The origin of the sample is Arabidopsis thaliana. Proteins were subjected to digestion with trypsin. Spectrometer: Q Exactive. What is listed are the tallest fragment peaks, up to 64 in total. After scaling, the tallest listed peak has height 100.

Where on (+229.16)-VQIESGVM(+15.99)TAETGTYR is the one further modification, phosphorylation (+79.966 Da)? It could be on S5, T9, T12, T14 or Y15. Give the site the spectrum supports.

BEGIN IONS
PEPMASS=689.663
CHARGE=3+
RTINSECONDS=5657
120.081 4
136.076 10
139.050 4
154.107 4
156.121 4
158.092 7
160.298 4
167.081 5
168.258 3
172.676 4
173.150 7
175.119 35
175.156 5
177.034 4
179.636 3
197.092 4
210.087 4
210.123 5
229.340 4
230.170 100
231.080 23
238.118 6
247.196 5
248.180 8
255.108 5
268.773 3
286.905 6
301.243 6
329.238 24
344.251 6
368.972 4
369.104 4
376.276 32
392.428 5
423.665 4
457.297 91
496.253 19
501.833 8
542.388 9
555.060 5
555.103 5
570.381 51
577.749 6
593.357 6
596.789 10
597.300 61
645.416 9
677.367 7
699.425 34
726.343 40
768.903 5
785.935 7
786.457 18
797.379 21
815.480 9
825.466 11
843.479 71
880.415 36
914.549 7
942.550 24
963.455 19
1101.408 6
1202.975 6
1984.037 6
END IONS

Site: T9. Peptide: (+229.16)-VQIESGVM(+15.99)T(+79.97)AETGTYR. When tested against y5+ at 597.300, y6+ at 726.343 and y7+ at 797.379, the placement at T9 holds and the placement at T12 does not. The signal assigned to b5+ at 786.457, b6+ at 843.479 and b7+ at 942.550 is compatible with T9 and not with S5. Modification at T9 explains y5+ at 597.300, y6+ at 726.343 and y7+ at 797.379; modification at T14 does not.

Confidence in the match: high, 99%
Identified fragments: 136.076 Imm-Y, 158.092 y1-NH3+, 175.119 y1+, 230.170 cleaved tag, 301.243 a1+, 329.238 b1+, 457.297 b2+, 496.253 y4+, 542.388 a3+, 570.381 b3+, 597.300 y5+, 699.425 b4+, 726.343 y6+, 786.457 b5+, 797.379 y7+, 815.480 a6+, 825.466 b6-H2O+, 843.479 b6+, 880.415 y8-H3PO4+, 914.549 a7+, 942.550 b7+